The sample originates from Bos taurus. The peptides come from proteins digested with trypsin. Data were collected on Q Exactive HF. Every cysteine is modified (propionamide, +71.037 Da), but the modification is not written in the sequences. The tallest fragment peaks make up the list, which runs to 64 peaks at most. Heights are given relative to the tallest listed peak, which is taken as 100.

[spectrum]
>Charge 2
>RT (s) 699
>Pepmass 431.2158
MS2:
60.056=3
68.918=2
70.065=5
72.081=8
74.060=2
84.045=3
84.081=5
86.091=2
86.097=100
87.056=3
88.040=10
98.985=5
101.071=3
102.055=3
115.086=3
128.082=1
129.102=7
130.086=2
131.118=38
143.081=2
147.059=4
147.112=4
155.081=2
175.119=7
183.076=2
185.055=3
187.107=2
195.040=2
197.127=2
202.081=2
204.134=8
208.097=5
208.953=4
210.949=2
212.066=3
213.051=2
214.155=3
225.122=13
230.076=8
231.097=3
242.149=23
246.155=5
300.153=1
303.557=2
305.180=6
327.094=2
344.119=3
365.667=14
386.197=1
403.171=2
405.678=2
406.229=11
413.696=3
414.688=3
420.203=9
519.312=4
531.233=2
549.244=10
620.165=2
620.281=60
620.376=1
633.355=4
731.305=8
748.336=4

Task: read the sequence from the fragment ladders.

Given a precursor m/z of 431.2158 and a charge of 2+, the neutral mass equals 860.417 Da.

From the C-terminus, the y series, with water plus one proton (19.018) as its origin:
y1 175.119: +156.101 = R
y2 246.155: +71.036 = A
y3 420.203: +174.048 = C(+71.04)
y4 549.244: +129.041 = E
y5 620.281: +71.037 = A
y6 748.336: +128.055 = Q
Delta mass, final y ion to intact peptide (MH+): 113.09 = L/I

The peptide that matches is LQAECAR, with a calculated mass of 860.417 Da. The steps do not tell L from I, so the letters chosen there are not shown by the ladders.

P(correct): 0.99
Annotation: 84.045 -> immonium E-H2O | 86.097 -> immonium L/I | 101.071 -> immonium Q | 102.055 -> immonium E | 175.119 -> y1 | 214.155 -> a2 | 225.122 -> b2-NH3 | 242.149 -> b2 | 246.155 -> y2 | 365.667 -> y6-H2O 2+ | 403.171 -> y3-NH3 | 420.203 -> y3 | 531.233 -> y4-H2O | 549.244 -> y4 | 620.281 -> y5 | 731.305 -> y6-NH3 | 748.336 -> y6
Probable second peptide in the scan: DNNITTGK [z=2] - 147.112 -> y1 | 204.134 -> y2 | 230.076 -> b2 | 305.180 -> y3 | 344.119 -> b3 | 406.229 -> y4 | 519.312 -> y5 | 633.355 -> y6